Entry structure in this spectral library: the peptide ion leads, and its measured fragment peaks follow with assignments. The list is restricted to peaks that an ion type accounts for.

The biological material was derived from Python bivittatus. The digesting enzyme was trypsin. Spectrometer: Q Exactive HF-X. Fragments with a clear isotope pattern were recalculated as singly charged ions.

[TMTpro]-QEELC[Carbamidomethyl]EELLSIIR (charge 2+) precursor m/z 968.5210
m/z: 175.119 Int.: 0.06 y1
m/z: 288.203 Int.: 0.02 y2
m/z: 305.215 Int.: 0.04 tag ion
m/z: 405.277 Int.: 0.02 a1
m/z: 433.273 Int.: 0.05 b1
m/z: 488.319 Int.: 0.02 y4
m/z: 562.316 Int.: 0.02 b2
m/z: 691.358 Int.: 0.04 b3
m/z: 714.488 Int.: 0.04 y6
m/z: 776.448 Int.: 0.01 a4
m/z: 804.443 Int.: 0.04 b4
m/z: 843.529 Int.: 0.03 y7
m/z: 959.518 Int.: 0.03 precursor-H2O^2+
m/z: 964.470 Int.: 0.03 b5
m/z: 972.573 Int.: 0.01 y8
m/z: 1093.513 Int.: 0.02 b6
m/z: 1132.603 Int.: 0.04 y9
m/z: 1222.557 Int.: 0.05 b7
m/z: 1245.685 Int.: 0.04 y10
m/z: 1335.638 Int.: 0.03 b8
m/z: 1374.729 Int.: 0.05 y11
m/z: 1448.724 Int.: 0.02 b9
m/z: 1485.758 Int.: 0.01 y12-H2O
m/z: 1503.771 Int.: 0.06 y12
m/z: 1517.748 Int.: 0.01 b10-H2O
m/z: 1630.824 Int.: 0.03 b11-H2O
m/z: 1936.036 Int.: 1.00 precursor
Estimated confidence: very high

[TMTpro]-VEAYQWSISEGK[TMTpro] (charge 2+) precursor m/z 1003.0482
m/z: 305.214 Int.: 0.60 tag ion
m/z: 376.288 Int.: 0.34 a1
m/z: 404.283 Int.: 0.82 b1
m/z: 451.320 Int.: 0.53 y1
m/z: 508.342 Int.: 0.75 y2
m/z: 533.326 Int.: 0.64 b2
m/z: 604.362 Int.: 0.73 b3
m/z: 637.384 Int.: 0.29 y3
m/z: 724.416 Int.: 1.00 y4
m/z: 739.428 Int.: 0.15 a4
m/z: 767.426 Int.: 0.69 b4
m/z: 837.500 Int.: 0.33 y5
m/z: 867.490 Int.: 0.11 a5
m/z: 895.484 Int.: 0.96 b5
m/z: 924.532 Int.: 0.69 y6
m/z: 1053.571 Int.: 0.16 a6
m/z: 1081.564 Int.: 0.41 b6
m/z: 1110.611 Int.: 0.56 y7
m/z: 1150.585 Int.: 0.23 b7-H2O
m/z: 1168.595 Int.: 0.40 b7
m/z: 1221.647 Int.: 0.15 y8-NH3
m/z: 1238.671 Int.: 0.21 y8
m/z: 1263.668 Int.: 0.30 b8-H2O
m/z: 1281.681 Int.: 0.16 b8
m/z: 1368.710 Int.: 0.12 b9
m/z: 1401.733 Int.: 0.20 y9
m/z: 1472.769 Int.: 0.16 y10
m/z: 1479.745 Int.: 0.09 b10-H2O
m/z: 1497.754 Int.: 0.09 b10
Estimated confidence: very high

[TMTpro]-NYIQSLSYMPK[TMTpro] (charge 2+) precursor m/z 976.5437
m/z: 136.076 Int.: 0.05 imm(Y)
m/z: 305.214 Int.: 0.13 tag ion
m/z: 391.263 Int.: 0.02 a1
m/z: 419.257 Int.: 0.22 b1
m/z: 451.320 Int.: 0.17 y1
m/z: 548.373 Int.: 1.00 y2
m/z: 554.326 Int.: 0.12 a2
m/z: 582.321 Int.: 0.30 b2
m/z: 661.399 Int.: 0.01 y3-H2O
m/z: 667.410 Int.: 0.09 a3
m/z: 679.413 Int.: 0.20 y3
m/z: 695.405 Int.: 0.30 b3
m/z: 795.469 Int.: 0.03 a4
m/z: 823.464 Int.: 0.25 b4
m/z: 842.476 Int.: 0.08 y4
m/z: 882.504 Int.: 0.02 a5
m/z: 892.483 Int.: 0.08 b5-H2O
m/z: 910.495 Int.: 0.18 b5
m/z: 929.509 Int.: 0.15 y5
m/z: 995.585 Int.: 0.05 a6
m/z: 1005.569 Int.: 0.11 b6-H2O
m/z: 1023.580 Int.: 0.14 b6
m/z: 1042.593 Int.: 0.05 y6
m/z: 1082.617 Int.: 0.02 a7
m/z: 1092.599 Int.: 0.13 b7-H2O
m/z: 1110.612 Int.: 0.19 b7
m/z: 1129.625 Int.: 0.08 y7
m/z: 1245.680 Int.: 0.06 a8
m/z: 1255.664 Int.: 0.21 b8-H2O
m/z: 1257.683 Int.: 0.06 y8
m/z: 1273.675 Int.: 0.12 b8
m/z: 1370.765 Int.: 0.02 y9
m/z: 1376.720 Int.: 0.02 a9
m/z: 1387.692 Int.: 0.01 b9-NH3
m/z: 1404.717 Int.: 0.17 b9
m/z: 1952.085 Int.: 0.35 precursor
Estimated confidence: very high

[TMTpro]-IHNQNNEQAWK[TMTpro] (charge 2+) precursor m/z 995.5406
m/z: 110.072 Int.: 0.03 imm(H)
m/z: 252.109 Int.: 0.04 int HN
m/z: 305.215 Int.: 0.18 tag ion
m/z: 390.304 Int.: 0.17 a1
m/z: 418.299 Int.: 0.37 b1
m/z: 451.320 Int.: 0.32 y1
m/z: 494.210 Int.: 0.02 int HNQN
m/z: 527.363 Int.: 0.05 a2
m/z: 555.357 Int.: 0.19 b2
m/z: 577.795 Int.: 0.02 b7^2+
m/z: 637.399 Int.: 0.23 y2
m/z: 669.400 Int.: 0.14 b3
m/z: 677.342 Int.: 0.03 b9^2+
m/z: 708.437 Int.: 0.15 y3
m/z: 797.459 Int.: 0.08 b4
m/z: 836.496 Int.: 0.07 y4
m/z: 911.501 Int.: 0.08 b5
m/z: 947.518 Int.: 0.03 y5-H2O
m/z: 965.537 Int.: 0.07 y5
m/z: 1025.542 Int.: 0.09 b6
m/z: 1079.579 Int.: 0.07 y6
m/z: 1154.587 Int.: 0.12 b7
m/z: 1193.627 Int.: 0.07 y7
m/z: 1265.623 Int.: 0.03 b8-NH3
m/z: 1282.646 Int.: 0.20 b8
m/z: 1304.649 Int.: 0.03 y8-NH3
m/z: 1321.688 Int.: 0.06 y8
m/z: 1325.681 Int.: 0.02 a9
m/z: 1336.650 Int.: 0.03 b9-NH3
m/z: 1353.684 Int.: 0.16 b9
m/z: 1418.700 Int.: 0.03 y9-NH3
m/z: 1435.725 Int.: 0.07 y9
m/z: 1511.765 Int.: 0.05 a10
m/z: 1539.763 Int.: 0.11 b10
m/z: 1555.752 Int.: 0.06 y10-NH3
m/z: 1572.785 Int.: 0.27 y10
m/z: 1990.067 Int.: 1.00 precursor
Estimated confidence: very high

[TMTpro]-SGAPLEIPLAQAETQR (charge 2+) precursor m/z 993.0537
m/z: 175.119 Int.: 0.22 y1
m/z: 305.214 Int.: 0.14 tag ion
m/z: 340.187 Int.: 0.06 int PLE
m/z: 364.251 Int.: 0.04 a1
m/z: 392.246 Int.: 0.26 b1
m/z: 404.225 Int.: 0.15 y3
m/z: 410.240 Int.: 0.04 int PLAQ
m/z: 449.268 Int.: 0.25 b2
m/z: 492.310 Int.: 0.35 a3
m/z: 520.305 Int.: 1.00 b3
m/z: 604.305 Int.: 0.08 y5
m/z: 628.342 Int.: 0.05 y11^2+
m/z: 702.447 Int.: 0.06 a5
m/z: 730.442 Int.: 0.14 b5
m/z: 732.364 Int.: 0.07 y6
m/z: 803.400 Int.: 0.09 y7
m/z: 831.488 Int.: 0.06 a6
m/z: 859.484 Int.: 0.56 b6
m/z: 972.569 Int.: 0.52 b7
m/z: 1013.537 Int.: 0.93 y9
m/z: 1126.621 Int.: 0.35 y10
m/z: 1182.705 Int.: 0.05 b9
m/z: 1253.745 Int.: 0.04 b10
m/z: 1255.664 Int.: 0.16 y11
Estimated confidence: very high